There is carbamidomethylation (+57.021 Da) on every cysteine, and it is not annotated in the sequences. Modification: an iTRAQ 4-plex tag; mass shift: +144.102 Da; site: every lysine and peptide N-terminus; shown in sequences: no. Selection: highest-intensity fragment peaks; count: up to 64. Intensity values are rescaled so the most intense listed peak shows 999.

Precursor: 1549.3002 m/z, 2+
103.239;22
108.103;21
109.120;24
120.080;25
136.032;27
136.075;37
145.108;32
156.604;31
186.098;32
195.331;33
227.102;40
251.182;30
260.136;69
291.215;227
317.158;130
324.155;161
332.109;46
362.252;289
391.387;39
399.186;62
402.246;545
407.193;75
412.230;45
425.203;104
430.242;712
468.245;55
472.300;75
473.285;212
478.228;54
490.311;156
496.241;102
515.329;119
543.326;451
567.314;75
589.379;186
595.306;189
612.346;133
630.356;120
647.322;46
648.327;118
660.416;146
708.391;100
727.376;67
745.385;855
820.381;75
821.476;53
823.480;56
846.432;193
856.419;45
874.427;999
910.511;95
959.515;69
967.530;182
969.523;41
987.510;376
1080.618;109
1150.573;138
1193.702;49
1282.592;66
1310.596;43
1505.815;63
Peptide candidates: {"DGILSDEIYCPPETAVLLGSYAVQAK": "99%"}
Molecular formula: C133[13C]6H221N31[15N]2O44S
Calculated monoisotopic mass: 3096.5933 Da
Precursor error: -2.4 ppm
Protein match: Ezrin (Ezr, P26040)
Observed mass: 3096.586 Da
Order taken from the database: P11-V16
Annotation:
  291.22 y1
  362.25 y2
  490.31 y3
  589.38 y4
  660.42 y5
  823.48 y6
  910.51 y7
  967.53 y8
  1080.62 y9
  1193.70 y10
  260.14 b1
  317.16 b2
  430.24 b3
  543.33 b4
  630.36 b5
  745.39 b6
  874.43 b7
  987.51 b8
  1150.57 b9
  1310.60 b10
  472.30 y3-H2O
  473.29 y3-NH3
  412.23 b3-H2O
  612.35 b5-H2O
  727.38 b6-H2O
  856.42 b7-H2O
  402.25 a3
  515.33 a4
  846.43 a7
  959.52 a8
  227.10 int(PE)
  324.16 int(PPE)
  332.11 int(SDE)
  399.19 int(PETA)
  425.20 int(PPET)
  496.24 int(PPETA)
  595.31 int(PPETAV)
  136.08 immonium Y
  145.11 tag ion

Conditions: Organism(s): Mus musculus. The digesting enzyme was trypsin. What were the spectra measured on? Q Exactive.